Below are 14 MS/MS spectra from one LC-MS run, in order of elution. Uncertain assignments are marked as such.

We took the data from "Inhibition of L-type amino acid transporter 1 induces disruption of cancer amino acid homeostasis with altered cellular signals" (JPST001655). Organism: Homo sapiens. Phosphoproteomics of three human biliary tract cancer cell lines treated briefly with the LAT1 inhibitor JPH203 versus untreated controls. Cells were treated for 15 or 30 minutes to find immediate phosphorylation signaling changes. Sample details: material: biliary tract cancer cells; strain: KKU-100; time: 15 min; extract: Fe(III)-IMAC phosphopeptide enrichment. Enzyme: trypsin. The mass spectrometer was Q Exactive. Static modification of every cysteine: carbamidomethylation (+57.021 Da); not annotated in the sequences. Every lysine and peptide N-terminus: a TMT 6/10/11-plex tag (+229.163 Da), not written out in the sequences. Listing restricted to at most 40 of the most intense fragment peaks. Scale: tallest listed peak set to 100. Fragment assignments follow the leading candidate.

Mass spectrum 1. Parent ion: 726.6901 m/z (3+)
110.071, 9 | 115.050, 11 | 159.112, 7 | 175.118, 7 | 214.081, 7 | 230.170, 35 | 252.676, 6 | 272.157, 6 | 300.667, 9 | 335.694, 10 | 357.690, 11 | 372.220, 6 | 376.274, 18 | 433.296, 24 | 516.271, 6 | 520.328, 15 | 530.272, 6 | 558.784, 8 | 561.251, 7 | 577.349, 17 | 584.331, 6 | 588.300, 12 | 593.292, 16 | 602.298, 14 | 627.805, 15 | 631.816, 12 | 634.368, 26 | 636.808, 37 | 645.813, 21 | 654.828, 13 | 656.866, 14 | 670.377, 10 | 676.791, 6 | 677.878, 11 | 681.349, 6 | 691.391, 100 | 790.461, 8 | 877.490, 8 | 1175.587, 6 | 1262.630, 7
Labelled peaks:
- 115.050: internal GG
- 230.170: intact tag
- 335.694: b4-98(2+)
- 376.274: y1
- 433.296: y2
- 520.328: y3
- 530.272: b9-98(2+)
- 558.784: b10-98(2+)
- 577.349: y4
- 584.331: b3-17
- 602.298: b11-98(2+)
- 634.368: y5
- 645.813: b12-98(2+)
- 670.377: b4-98
- 691.391: y6
- 790.461: y7
- 877.490: y8
Assignment: RTNS(ph)TGGSSGSSVGGGSGK
How sure: 0.75
Runners-up: RTNSTGGSS(ph)GSSVGGGSGK (0.05); RTNSTGGS(ph)SGSSVGGGSGK (0.05); RT(ph)NSTGGSSGSSVGGGSGK (0.05)
Positional isomers that this scan does not fully resolve.

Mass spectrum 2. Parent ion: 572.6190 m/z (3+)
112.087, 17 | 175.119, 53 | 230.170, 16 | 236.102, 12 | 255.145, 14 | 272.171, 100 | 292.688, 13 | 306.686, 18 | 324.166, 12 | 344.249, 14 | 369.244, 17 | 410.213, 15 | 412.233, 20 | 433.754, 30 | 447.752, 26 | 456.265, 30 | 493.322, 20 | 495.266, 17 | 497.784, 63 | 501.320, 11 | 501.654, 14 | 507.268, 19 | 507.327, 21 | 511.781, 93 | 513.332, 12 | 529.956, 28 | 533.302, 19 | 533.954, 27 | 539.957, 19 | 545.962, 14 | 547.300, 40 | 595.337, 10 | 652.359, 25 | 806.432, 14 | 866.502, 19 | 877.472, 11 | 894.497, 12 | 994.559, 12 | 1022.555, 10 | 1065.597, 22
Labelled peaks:
- 112.087: immonium R-17
- 175.119: y1
- 230.170: intact tag
- 255.145: y2-17
- 272.171: y2
- 306.686: b3(2+)
- 412.233: b6(2+)
- 447.752: b7(2+)
- 511.781: b8(2+)
- 539.957: precursor-98(3+)
- 547.300: b9(2+)
- 595.337: b3-17
- 652.359: b4-17
- 806.432: b6-17
- 866.502: a7
- 877.472: b7-17
- 894.497: b7
- 994.559: a8
- 1022.555: b8
Assignment: RPEGPGAQAPSS(ph)PR
How sure: 0.90
Runners-up: RPEGPGAQAPS(ph)SPR (0.10)
Positional isomers that this scan does not fully resolve.

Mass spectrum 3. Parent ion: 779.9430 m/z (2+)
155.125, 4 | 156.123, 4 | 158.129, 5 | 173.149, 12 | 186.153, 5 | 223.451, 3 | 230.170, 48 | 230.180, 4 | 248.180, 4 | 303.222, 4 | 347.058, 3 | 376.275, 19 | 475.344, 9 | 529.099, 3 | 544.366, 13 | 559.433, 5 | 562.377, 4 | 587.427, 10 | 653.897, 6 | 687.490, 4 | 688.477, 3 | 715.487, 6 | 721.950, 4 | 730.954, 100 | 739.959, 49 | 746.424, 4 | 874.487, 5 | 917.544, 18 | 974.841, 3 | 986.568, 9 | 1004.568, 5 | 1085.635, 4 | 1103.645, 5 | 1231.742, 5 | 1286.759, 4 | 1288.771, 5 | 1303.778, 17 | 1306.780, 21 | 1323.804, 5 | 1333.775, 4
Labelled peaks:
- 230.170: intact tag
- 376.275: y1
- 475.344: y2
- 544.366: y3-98
- 559.433: a1
- 587.427: b1
- 687.490: a2
- 715.487: b2
- 730.954: precursor-98(2+)
- 746.424: y5-98
- 874.487: y6-98
- 917.544: b4
- 986.568: b5-98
- 1085.635: b6-98
Assignment: KQSDS(ph)VK
How sure: 0.95

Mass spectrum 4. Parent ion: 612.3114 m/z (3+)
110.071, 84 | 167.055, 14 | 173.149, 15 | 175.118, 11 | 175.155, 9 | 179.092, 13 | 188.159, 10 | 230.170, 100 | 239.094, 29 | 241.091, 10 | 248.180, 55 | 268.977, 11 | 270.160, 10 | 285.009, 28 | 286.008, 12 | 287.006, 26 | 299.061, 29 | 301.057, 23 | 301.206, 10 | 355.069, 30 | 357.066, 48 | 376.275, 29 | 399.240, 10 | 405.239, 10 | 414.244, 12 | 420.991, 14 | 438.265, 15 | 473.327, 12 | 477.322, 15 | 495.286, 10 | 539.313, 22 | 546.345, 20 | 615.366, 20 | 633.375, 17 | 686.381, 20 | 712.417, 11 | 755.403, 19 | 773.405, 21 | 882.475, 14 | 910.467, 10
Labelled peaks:
- 110.071: immonium H
- 230.170: intact tag
- 270.160: b3(2+)
- 301.206: b1
- 376.275: y1
- 414.244: y6-98(2+)
- 438.265: b2
- 477.322: y2
- 539.313: b3
- 546.345: y3-98
- 633.375: y4-98
- 686.381: b4
- 755.403: b5-18
- 773.405: b5
- 882.475: a6
- 910.467: b6
Assignment: AHTFSHPPSS(ph)TK
How sure: 0.80
Runners-up: AHTFSHPPS(ph)STK (0.15)
Positional isomers that this scan does not fully resolve.

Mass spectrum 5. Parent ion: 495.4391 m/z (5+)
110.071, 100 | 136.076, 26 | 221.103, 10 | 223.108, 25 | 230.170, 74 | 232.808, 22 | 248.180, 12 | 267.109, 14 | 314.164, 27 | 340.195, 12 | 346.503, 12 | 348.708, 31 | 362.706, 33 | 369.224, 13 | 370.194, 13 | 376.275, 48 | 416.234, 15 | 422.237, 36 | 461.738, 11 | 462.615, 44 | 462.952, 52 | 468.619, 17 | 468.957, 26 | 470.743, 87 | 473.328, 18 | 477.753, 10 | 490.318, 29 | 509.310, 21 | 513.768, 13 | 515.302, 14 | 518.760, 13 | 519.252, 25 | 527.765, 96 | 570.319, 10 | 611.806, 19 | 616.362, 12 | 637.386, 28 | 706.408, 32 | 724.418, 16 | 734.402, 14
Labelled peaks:
- 110.071: immonium H
- 136.076: immonium Y
- 230.170: intact tag
- 267.109: internal EH
- 314.164: b6(3+)
- 362.706: b4(2+)
- 376.275: y1
- 422.237: y5-98(2+)
- 461.738: b6-18(2+)
- 470.743: b6(2+)
- 490.318: y2
- 518.760: b7-18(2+)
- 519.252: b7-17(2+)
- 527.765: b7(2+)
- 570.319: b3-17
- 611.806: b9-18(2+)
- 637.386: y3
Assignment: RNSHTDNVSYEHS(ph)FNK
How sure: 0.85

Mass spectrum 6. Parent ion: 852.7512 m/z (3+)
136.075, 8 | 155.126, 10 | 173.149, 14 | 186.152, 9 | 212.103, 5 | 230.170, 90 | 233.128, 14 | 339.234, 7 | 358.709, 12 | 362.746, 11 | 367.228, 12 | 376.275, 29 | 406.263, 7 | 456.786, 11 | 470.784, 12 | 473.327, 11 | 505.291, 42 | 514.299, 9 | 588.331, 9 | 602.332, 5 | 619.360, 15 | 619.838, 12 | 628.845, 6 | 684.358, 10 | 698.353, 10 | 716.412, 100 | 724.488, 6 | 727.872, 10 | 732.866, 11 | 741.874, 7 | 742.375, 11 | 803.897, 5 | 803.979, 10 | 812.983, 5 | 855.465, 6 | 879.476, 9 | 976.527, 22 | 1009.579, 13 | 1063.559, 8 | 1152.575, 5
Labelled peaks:
- 136.075: immonium Y
- 212.103: internal PN
- 230.170: intact tag
- 339.234: a1
- 358.709: y4(2+)
- 362.746: b2(2+)
- 367.228: b1
- 376.275: y1
- 406.263: b3(2+)
- 470.784: b4(2+)
- 505.291: b5-98(2+)
- 602.332: y3-17
- 619.360: y3
- 698.353: b8-98(2+)
- 716.412: y4
- 724.488: b2
- 741.874: b9-98(2+)
- 742.375: b9-98(2+) isotope
- 879.476: y5
- 976.527: y6
- 1009.579: b5-98
- 1063.559: y7
Assignment: HKSES(ph)PCESPYPNEK
How sure: 0.98

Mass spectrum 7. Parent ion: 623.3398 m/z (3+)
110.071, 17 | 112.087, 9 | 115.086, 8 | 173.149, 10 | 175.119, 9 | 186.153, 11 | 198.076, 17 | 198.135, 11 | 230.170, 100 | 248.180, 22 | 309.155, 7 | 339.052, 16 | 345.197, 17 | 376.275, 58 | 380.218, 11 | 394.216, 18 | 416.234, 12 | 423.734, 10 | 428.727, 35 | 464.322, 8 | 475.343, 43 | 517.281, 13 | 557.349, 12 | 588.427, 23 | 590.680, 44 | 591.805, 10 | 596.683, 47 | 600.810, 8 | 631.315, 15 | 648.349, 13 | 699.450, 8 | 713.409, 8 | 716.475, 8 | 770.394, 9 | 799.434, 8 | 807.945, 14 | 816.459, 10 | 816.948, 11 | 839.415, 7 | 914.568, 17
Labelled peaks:
- 112.087: immonium R-17
- 230.170: intact tag
- 345.197: b1
- 376.275: y1
- 394.216: b5(2+)
- 416.234: b2
- 428.727: b6-98(2+)
- 475.343: y2
- 517.281: b3
- 588.427: y3
- 590.680: precursor-98(3+)
- 591.805: b9-98(2+)
- 648.349: b10-98(2+)
- 770.394: b5-17
Assignment: DATNRS(ph)PTQIVK
How sure: 0.98

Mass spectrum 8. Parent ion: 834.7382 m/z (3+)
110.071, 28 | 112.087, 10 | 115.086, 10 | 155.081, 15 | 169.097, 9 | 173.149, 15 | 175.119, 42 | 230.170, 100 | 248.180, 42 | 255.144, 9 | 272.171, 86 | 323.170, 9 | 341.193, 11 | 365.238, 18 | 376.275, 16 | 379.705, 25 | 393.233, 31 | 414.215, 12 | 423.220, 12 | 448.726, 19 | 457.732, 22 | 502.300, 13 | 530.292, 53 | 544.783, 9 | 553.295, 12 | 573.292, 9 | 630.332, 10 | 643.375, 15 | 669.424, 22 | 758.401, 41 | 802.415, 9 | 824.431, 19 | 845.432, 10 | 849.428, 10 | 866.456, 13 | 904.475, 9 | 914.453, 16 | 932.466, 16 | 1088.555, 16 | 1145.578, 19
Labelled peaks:
- 110.071: immonium H
- 112.087: immonium R-17
- 155.081: internal GP
- 169.097: internal PA
- 175.119: y1
- 230.170: intact tag
- 255.144: y2-17
- 272.171: y2
- 323.170: internal PGPA
- 341.193: y3-98
- 365.238: a1
- 379.705: b4(2+)
- 393.233: b1
- 414.215: b5-18(2+)
- 423.220: b5(2+)
- 457.732: b6-18(2+)
- 502.300: a2
- 530.292: b2
- 544.783: b8(2+)
- 553.295: y12-98(2+)
- 573.292: b9(2+)
- 630.332: y14-98(2+)
- 643.375: b3
- 758.401: b4
- 845.432: b5
- 866.456: y9-98
- 904.475: a6
- 914.453: b6-18
- 932.466: b6
- 1088.555: b8
- 1145.578: b9
Assignment: YHLDSSVGGPGPAAGPGGTRS(ph)PR
How sure: 0.98

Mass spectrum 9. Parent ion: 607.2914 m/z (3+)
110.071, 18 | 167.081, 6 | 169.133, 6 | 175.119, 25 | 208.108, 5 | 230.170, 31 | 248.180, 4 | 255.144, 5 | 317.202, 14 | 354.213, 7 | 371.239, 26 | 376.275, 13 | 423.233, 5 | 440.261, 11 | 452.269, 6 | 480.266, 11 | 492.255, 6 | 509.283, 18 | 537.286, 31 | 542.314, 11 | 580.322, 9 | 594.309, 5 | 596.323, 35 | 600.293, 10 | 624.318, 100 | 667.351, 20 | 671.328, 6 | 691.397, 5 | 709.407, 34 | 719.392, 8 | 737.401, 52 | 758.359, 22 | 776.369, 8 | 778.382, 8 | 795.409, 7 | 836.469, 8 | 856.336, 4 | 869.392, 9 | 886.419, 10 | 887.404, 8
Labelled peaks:
- 175.119: y1
- 230.170: intact tag
- 317.202: b1
- 354.213: y3-17
- 371.239: y3
- 440.261: y4-98
- 452.269: a2
- 480.266: b2
- 537.286: b3
- 596.323: a4
- 600.293: y5-98
- 624.318: b4
- 671.328: y6-98
- 709.407: a5
- 719.392: b5-18
- 737.401: b5
- 758.359: y7-98
- 836.469: b6
- 856.336: y7
- 886.419: y8-98
Assignment: SYGSLVQSACS(ph)PVR
How sure: 0.99

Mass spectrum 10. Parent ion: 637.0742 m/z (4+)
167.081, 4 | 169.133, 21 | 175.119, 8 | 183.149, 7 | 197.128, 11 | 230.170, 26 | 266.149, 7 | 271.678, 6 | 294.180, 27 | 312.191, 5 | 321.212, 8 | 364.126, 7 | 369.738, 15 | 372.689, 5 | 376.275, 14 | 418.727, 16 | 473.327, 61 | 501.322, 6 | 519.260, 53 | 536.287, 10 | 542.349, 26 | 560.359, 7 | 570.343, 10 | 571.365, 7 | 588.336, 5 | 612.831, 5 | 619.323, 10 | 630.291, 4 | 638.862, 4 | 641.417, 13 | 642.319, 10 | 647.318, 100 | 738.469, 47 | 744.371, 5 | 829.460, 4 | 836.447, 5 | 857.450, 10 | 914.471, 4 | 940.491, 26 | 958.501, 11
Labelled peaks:
- 175.119: y1
- 230.170: intact tag
- 473.327: a3
- 501.322: b3
- 638.862: b10-98(2+)
- 642.319: y6
Assignment: IGTLQDRPPS(ph)PFREPPGSER
How sure: 0.55

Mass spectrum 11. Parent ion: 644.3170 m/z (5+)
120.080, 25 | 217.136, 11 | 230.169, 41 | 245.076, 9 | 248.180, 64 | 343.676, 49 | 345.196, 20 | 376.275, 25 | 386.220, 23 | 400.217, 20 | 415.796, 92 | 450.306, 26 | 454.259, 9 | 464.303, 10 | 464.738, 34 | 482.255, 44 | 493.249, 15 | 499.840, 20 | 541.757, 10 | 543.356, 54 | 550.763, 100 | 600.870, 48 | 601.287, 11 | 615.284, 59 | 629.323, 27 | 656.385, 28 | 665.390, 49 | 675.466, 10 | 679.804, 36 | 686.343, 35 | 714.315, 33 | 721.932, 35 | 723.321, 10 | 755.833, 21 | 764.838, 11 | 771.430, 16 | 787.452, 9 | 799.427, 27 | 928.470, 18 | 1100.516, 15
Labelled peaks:
- 120.080: immonium F
- 230.169: intact tag
- 245.076: internal DE
- 343.676: b4(2+)
- 345.196: b1
- 376.275: y1
- 400.217: b5(2+)
- 415.796: y3(2+)
- 450.306: y4-98(2+)
- 454.259: a2
- 464.738: b6(2+)
- 482.255: b2
- 493.249: b7(2+)
- 499.840: y5-98(2+)
- 541.757: b8-18(2+)
- 543.356: y6-98(2+)
- 550.763: b8(2+)
- 600.870: y7-98(2+)
- 615.284: b9(2+)
- 629.323: b3
- 665.390: y8-98(2+)
- 679.804: b10(2+)
- 686.343: b4
- 714.315: b11-18(2+)
- 721.932: y9-98(2+)
- 723.321: b11(2+)
- 764.838: b12-18(2+)
- 771.430: a5
- 787.452: y10-98(2+)
- 799.427: b5
- 928.470: b6
- 1100.516: b8
Assignment: DHFGLEGDEESTMLEDSVS(ph)PKK
How sure: 0.99

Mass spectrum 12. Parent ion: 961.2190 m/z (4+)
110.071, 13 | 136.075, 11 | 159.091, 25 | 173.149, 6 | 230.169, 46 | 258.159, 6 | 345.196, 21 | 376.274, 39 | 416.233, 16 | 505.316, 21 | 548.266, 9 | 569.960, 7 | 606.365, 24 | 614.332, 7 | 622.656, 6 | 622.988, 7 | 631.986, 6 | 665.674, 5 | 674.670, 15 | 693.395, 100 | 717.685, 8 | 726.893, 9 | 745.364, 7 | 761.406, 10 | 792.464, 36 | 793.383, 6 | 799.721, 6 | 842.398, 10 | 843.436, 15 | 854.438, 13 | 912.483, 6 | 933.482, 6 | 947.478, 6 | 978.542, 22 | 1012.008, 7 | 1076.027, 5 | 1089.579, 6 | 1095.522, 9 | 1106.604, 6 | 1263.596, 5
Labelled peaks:
- 110.071: immonium H
- 159.091: immonium W
- 230.169: intact tag
- 345.196: b1
- 376.274: y1
- 416.233: b2
- 505.316: y2
- 548.266: b8(2+)
- 606.365: y3
- 614.332: b4
- 693.395: y4
- 726.893: b9(2+)
- 761.406: b10-98(2+)
- 792.464: y5
- 843.436: b6
- 854.438: b12-98(2+)
- 947.478: b13-98(2+)
- 978.542: y6
- 1076.027: b15-98(2+)
- 1089.579: y7-17
- 1095.522: b8
- 1106.604: y7
Assignment: DAPTTQHDKS(ph)GEWQETSGEIQWVSTEK
How sure: 0.99

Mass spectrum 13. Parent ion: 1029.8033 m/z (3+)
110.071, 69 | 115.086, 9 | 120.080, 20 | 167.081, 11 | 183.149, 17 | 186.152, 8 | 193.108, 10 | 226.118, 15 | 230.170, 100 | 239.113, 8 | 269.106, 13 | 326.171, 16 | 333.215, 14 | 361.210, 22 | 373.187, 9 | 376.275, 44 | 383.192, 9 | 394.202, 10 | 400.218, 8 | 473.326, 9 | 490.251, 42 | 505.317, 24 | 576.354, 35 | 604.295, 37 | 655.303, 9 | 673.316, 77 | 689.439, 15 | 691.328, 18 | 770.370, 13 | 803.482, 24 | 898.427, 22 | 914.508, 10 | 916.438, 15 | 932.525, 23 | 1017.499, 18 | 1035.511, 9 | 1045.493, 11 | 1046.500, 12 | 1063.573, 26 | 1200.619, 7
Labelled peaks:
- 110.071: immonium H
- 120.080: immonium F
- 226.118: internal PQ
- 230.170: intact tag
- 239.113: internal TH
- 269.106: internal HM
- 326.171: internal PID
- 333.215: a1
- 361.210: b1
- 373.187: internal PQF
- 376.275: y1
- 383.192: internal PIDG
- 490.251: b2
- 505.317: y2
- 576.354: y3
- 604.295: b3
- 673.316: b4-98
- 689.439: y4
- 770.370: b5-98
- 803.482: y5
- 898.427: b6-98
- 914.508: y6-18
- 932.525: y6
- 1045.493: b7-98
- 1046.500: y16(2+)
- 1063.573: y7
- 1200.619: y8
Assignment: MENS(ph)PQFPIDGCTTHMENLAEK
How sure: 0.60
Runners-up: MENSPQFPIDGCT(ph)THMENLAEK (0.20); MENSPQFPIDGCTT(ph)HMENLAEK (0.20)
Positional isomers that this scan does not fully resolve.

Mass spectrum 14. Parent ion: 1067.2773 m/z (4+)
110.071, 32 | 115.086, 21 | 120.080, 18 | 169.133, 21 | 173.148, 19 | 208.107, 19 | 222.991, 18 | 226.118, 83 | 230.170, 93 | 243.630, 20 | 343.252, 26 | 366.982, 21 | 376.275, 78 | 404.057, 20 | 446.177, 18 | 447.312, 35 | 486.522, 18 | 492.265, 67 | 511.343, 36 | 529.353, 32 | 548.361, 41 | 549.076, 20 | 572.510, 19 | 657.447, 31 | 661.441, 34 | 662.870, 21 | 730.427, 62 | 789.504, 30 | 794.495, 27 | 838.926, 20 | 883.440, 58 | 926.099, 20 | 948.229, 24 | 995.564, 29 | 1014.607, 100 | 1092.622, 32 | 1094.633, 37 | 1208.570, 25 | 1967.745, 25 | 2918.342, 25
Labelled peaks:
- 230.170: intact tag
- 343.252: b1
- 376.275: y1
- 447.312: y2
- 511.343: b3-18
- 529.353: b3
- 548.361: y3
- 661.441: y4
- 789.504: y5
- 794.495: b6
- 1014.607: y7
- 1094.633: b10
Assignment: LVSPPASAAASS(ph)PSSS(ph)PSPQPVSELDLSSEPQQLTAK
How sure: 0.15
Runners-up: LVSPPASAAASS(ph)PSSSPS(ph)PQPVSELDLSSEPQQLTAK (0.15); LVSPPASAAASSPSSS(ph)PS(ph)PQPVSELDLSSEPQQLTAK (0.05); LVSPPASAAASS(ph)PSSSPSPQPVSELDLSS(ph)EPQQLTAK (0.05)
Positional isomers that this scan does not fully resolve.